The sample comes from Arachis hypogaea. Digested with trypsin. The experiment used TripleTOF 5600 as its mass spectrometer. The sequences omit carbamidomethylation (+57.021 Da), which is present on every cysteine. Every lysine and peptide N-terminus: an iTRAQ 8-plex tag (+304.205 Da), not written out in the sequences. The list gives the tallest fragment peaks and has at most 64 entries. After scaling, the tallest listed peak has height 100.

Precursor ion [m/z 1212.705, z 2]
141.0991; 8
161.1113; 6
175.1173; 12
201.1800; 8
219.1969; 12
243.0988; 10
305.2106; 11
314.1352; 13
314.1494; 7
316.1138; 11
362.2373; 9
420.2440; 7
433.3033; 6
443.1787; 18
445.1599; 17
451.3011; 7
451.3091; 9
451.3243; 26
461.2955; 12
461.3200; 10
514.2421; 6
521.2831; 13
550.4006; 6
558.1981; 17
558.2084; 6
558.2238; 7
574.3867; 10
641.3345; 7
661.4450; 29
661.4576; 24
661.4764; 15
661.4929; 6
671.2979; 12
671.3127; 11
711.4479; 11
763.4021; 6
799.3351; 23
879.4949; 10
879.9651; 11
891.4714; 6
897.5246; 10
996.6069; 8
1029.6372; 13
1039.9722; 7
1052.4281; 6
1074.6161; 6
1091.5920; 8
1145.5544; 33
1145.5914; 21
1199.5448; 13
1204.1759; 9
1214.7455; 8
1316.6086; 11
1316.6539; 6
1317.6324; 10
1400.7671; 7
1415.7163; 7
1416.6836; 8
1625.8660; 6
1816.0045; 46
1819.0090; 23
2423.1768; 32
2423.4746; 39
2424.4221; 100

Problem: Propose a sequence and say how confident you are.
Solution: GVLHWVSQPSPGVDPLK (prob. 99%)

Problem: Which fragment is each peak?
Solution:
362.2373  b1
433.3033  a2
451.3243  y1
461.2955  b2
574.3867  b3
661.4576  y3
711.4479  b4
897.5246  b5
996.6069  b6
1029.6372  y7
1204.1759  parent-NH3 2+

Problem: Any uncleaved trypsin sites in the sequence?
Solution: The peptide contains none.

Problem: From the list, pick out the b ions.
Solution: b1, b2, b3, b4, b5 and b6.

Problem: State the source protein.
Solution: glutamine--tRNA ligase (Ahy_B09g099860, A0A444XUY1), residues 691 to 707; the same sequence is also encoded elsewhere (other genes: 2).